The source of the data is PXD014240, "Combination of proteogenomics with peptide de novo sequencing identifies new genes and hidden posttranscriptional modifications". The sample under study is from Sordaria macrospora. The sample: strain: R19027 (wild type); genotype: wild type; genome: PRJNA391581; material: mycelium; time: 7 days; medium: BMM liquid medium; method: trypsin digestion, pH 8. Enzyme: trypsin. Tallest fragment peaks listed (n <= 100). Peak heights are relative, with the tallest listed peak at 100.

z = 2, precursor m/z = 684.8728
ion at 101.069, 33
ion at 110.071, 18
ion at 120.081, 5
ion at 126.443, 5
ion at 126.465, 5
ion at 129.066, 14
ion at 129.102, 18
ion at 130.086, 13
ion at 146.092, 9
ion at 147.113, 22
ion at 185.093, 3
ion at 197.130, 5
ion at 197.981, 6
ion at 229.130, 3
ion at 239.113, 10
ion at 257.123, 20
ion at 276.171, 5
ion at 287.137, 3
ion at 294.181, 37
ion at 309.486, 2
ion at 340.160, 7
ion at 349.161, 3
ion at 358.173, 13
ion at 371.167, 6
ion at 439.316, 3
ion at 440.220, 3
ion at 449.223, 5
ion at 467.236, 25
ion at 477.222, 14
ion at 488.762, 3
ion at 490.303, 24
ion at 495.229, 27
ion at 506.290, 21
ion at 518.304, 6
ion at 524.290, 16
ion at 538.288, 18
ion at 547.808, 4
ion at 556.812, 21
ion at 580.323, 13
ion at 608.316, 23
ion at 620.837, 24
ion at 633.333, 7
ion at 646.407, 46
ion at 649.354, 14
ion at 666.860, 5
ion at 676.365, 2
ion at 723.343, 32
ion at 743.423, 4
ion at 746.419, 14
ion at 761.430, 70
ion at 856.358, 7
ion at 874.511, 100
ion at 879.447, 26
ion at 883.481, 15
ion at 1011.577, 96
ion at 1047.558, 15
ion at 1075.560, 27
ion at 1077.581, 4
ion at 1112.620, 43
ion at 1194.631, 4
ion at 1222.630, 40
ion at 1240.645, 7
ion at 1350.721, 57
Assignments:
| m/z | ion |
|---|---|
| 101.069 | a(2) |
| 110.071 | Imm-H |
| 120.081 | Imm-F |
| 129.066 | b(2) |
| 129.102 | y(1)-H2O |
| 130.086 | y(1)-NH3 |
| 147.113 | y(1) |
| 197.130 | int(PV) |
| 229.130 | a(3) |
| 239.113 | b(3)-H2O |
| 257.123 | b(3) |
| 276.171 | y(2)-H2O |
| 287.137 | int(GQT) |
| 294.181 | y(2) |
| 340.160 | b(4)-H2O |
| 358.173 | b(4) |
| 440.220 | b(8)++ |
| 467.236 | a(5) |
| 477.222 | b(5)-H2O |
| 490.303 | y(4) |
| 495.229 | b(5) |
| 506.290 | y(8)++ |
| 538.288 | b(10)++ |
| 547.808 | y(9)-H2O++ |
| 556.812 | y(9)++ |
| 580.323 | a(6) |
| 608.316 | b(6) |
| 620.837 | y(10)++ |
| 646.407 | y(5) |
| 649.354 | y(11)++ |
| 676.365 | precursor-NH3++ |
| 723.343 | b(7) |
| 743.423 | y(6)-H2O |
| 761.430 | y(6) |
| 874.511 | y(7) |
| 879.447 | b(8) |
| 1011.577 | y(8) |
| 1075.560 | b(10) |
| 1112.620 | y(9) |
| 1194.631 | a(11) |
| 1222.630 | b(11) |
Candidate sequences:
1) AGQTHLDRPVFK [0.99]
Chemical formula: C61H97N19O17
Share of listed intensity explained: 82%
Bond coverage: 10 of 11
Residues the ladder does not order: P9-V10